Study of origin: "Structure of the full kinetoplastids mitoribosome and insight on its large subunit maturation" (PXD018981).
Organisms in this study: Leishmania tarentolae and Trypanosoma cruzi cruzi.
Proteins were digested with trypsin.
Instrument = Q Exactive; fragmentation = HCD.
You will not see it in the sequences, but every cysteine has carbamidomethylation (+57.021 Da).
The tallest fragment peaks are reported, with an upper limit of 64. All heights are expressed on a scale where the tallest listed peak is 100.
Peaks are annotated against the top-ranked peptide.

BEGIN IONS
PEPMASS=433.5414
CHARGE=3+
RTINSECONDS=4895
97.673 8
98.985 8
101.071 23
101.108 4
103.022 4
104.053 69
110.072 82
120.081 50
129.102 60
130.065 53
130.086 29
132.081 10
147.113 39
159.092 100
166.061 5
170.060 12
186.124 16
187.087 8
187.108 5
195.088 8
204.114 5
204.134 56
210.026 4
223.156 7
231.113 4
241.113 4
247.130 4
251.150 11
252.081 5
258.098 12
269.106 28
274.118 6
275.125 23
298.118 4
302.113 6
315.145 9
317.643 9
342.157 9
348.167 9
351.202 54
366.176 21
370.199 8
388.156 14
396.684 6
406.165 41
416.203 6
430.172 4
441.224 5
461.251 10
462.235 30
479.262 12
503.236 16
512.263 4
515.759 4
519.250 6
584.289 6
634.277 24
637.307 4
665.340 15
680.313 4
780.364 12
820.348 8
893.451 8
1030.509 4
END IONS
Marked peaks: 159.092 = immonium W | 110.072 = immonium H | 104.053 = immonium M | 129.102 = y1-H2O | 204.134 = y2 | 351.202 = y3 | 120.081 = immonium F | 406.165 = b3 | 147.113 = y1 | 462.235 = y4-NH3 | 130.086 = y1-NH3 | 269.106 = b2 | 634.277 = b5 | 101.071 = immonium Q | 275.125 = internal HH | 366.176 = internal HLD | 186.124 = y2-H2O | 503.236 = internal HHLD | 665.340 = y5 | 388.156 = b3-H2O | 780.364 = y6 | 479.262 = y4 | 251.150 = internal HL | 461.251 = y4-H2O | 317.643 = b5 2+ | 315.145 = internal WQ | 893.451 = y7 | 820.348 = b6 | 223.156 = internal HL-CO | 584.289 = y9 2+ | 274.118 = internal DW-CO | 519.250 = b4 | 302.113 = internal DW | 187.108 = y2-NH3 | 241.113 = a2 | 247.130 = internal HH-CO | 101.108 = immonium K | 430.172 = internal DWQ | 515.759 = y8 2+ | 1030.509 = y8
Plausible peptides:
* MHHLDWQFGK	99%
Chemical formula: C60H83N17O14S
Mass error: -0.2 ppm
Bonds covered: 9 of 9
Observed mass: 1297.602 Da
Residues the ladder does not order: none